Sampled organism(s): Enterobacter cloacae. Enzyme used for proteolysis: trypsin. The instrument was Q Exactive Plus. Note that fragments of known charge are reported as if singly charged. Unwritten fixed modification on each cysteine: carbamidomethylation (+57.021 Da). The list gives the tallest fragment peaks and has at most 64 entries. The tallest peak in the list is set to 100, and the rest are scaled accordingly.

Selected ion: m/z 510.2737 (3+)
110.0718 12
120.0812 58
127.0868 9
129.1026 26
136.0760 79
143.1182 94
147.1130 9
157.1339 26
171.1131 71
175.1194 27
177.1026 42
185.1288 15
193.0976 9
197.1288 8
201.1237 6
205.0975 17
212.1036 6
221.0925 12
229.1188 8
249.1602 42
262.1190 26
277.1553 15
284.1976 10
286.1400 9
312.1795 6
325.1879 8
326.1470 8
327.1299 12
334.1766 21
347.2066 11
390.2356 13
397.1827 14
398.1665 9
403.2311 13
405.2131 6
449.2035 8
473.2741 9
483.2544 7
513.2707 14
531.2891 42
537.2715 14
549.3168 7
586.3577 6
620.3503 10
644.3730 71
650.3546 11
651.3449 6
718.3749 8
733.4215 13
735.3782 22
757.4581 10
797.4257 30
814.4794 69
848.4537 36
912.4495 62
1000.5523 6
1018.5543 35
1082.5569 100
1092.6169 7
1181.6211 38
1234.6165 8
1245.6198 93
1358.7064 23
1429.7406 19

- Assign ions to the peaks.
  y1 +K at 147.11, y3 +KD at 390.24, y4 +M(ox) at 537.27, y5 +L at 650.35, y6 +F at 797.43, y7 +D at 912.45, y8 2+ +I at 513.27, y9 +G at 1082.56, y10 +Y at 1245.62, y11 +L at 1358.71, y12 +A at 1429.74, b2 +VA at 171.11, b3 +L at 284.20, y1-H2O at 129.10, y4-CH4SO at 473.27, y5-CH4SO at 586.36, y6-CH4SO at 733.42, y7-CH4SO at 848.45, y9-CH4SO at 1018.55, y10-CH4SO at 1181.62, a2 at 143.12, AL-CO internal at 157.13, AL internal at 185.13, YG-CO internal at 193.10, ID-CO internal at 201.12, YG internal at 221.09, ID internal at 229.12, LY-CO internal at 249.16, LY internal at 277.16, GID internal at 286.14, LYG internal at 334.18, ALYG internal at 405.21, YGID internal at 449.20, Imm-F at 120.08, Imm-Y at 136.08

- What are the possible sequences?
  1) VALYGIDFLM(ox)KDK (firm, 99%)

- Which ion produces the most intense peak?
  Assignment for m/z 1082.5569: y9, i.e. the last 9 residues (GIDFLMKDK), charge 1+.

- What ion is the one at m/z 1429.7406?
  The ion observed at m/z 1429.7406 is y12. It represents the last 12 residues (ALYGIDFLMKDK), charge 1+.

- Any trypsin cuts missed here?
  1, C-terminal to K11.